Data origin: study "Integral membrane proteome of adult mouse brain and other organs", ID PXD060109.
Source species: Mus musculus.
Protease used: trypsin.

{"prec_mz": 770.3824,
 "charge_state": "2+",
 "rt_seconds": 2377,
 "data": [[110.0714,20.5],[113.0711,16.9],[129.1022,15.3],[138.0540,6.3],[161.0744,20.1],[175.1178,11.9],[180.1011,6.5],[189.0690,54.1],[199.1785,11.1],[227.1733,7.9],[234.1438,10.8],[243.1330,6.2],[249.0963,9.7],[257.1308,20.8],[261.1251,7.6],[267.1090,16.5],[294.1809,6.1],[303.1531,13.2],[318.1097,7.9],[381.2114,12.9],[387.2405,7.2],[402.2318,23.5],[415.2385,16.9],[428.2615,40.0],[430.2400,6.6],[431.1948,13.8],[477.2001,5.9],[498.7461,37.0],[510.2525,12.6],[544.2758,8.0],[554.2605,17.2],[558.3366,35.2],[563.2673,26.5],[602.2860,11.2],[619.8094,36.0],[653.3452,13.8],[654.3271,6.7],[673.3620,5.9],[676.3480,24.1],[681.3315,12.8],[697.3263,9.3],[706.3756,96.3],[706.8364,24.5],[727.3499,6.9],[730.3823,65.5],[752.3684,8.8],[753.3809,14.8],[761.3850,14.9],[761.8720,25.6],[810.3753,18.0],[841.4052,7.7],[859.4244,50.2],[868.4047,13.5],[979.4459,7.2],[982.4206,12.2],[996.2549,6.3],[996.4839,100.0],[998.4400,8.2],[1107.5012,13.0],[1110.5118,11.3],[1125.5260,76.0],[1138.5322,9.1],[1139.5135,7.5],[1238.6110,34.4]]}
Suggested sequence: GMIIEHEGDRPASK
Chance of being right: 99%
Alternatives: n/a
Modified residues: none
Formula: C64H106N20O22S
Calculated monoisotopic mass: 1538.7511 Da
Mass error: -0.6 ppm
Explained intensity: 68%
Bonds covered: 11 of 13
Order not shown by the fragments: G1-M2, P11-A12
Fragment ions:
110.0714: immonium H
129.1022: y1-H2O
161.0744: a2
189.0690: b2
199.1785: internal-II-CO
227.1733: internal-II
234.1438: y2
243.1330: internal-IE
249.0963: internal-EH-H2O
267.1090: internal-EH
387.2405: a4
402.2318: y4
415.2385: b4
498.7461: y9^2
544.2758: b5
554.2605: y10-H2O^2
558.3366: y5
563.2673: y10^2
619.8094: y11^2
653.3452: a6
673.3620: y6
676.3480: y12^2
681.3315: b6
697.3263: b13^2
730.3823: y7
761.3850: precursor-H2O^2
761.8720: precursor-NH3^2
810.3753: b7
841.4052: y8-H2O
859.4244: y8
979.4459: y9-NH3
982.4206: b9
996.4839: y9
1107.5012: y10-H2O
1125.5260: y10
1138.5322: b10
1238.6110: y11